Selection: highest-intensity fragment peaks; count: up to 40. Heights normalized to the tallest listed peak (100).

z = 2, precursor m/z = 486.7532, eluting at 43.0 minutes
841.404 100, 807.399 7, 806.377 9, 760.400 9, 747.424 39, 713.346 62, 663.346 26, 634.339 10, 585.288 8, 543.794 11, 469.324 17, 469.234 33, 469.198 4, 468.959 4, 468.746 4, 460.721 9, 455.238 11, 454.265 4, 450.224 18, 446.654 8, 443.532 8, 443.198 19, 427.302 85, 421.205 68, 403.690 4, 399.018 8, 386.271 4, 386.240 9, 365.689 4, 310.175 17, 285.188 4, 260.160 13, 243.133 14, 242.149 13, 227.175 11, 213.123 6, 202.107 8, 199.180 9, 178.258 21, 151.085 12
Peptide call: IPASDTQQL
Confidence: 90%
Mods: none | Elemental formula: C41H69N11O16 | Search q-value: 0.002 | Order not fixed by the main ion series: I1-T6
Ion assignments:
841.404 100 b8+, 807.399 7 ?, 806.377 9 ?, 760.400 9 ?, 747.424 39 ?, 713.346 62 b7+, 663.346 26 ?, 634.339 10 ?, 585.288 8 b6+, 543.794 11 ?, 469.324 17 ?, 469.234 33 ?, 469.198 4 ?, 468.959 4 ?, 468.746 4 ?, 460.721 9 ?, 455.238 11 ?, 454.265 4 ?, 450.224 18 ?, 446.654 8 ?, 443.532 8 ?, 443.198 19 ?, 427.302 85 ?, 421.205 68 ?, 403.690 4 ?, 399.018 8 ?, 386.271 4 ?, 386.240 9 ?, 365.689 4 ?, 310.175 17 ?, 285.188 4 ?, 260.160 13 y2+, 243.133 14 y2-NH3+, 242.149 13 y2-H2O+, 227.175 11 ?, 213.123 6 ?, 202.107 8 ?, 199.180 9 ?, 178.258 21 ?, 151.085 12 ?

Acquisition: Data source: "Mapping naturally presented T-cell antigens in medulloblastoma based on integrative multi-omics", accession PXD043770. The sample originates from Homo sapiens. Peptides analyzed as is, no protease digest. Spectra were acquired by CID fragmentation; the instrument was Orbitrap Fusion Lumos.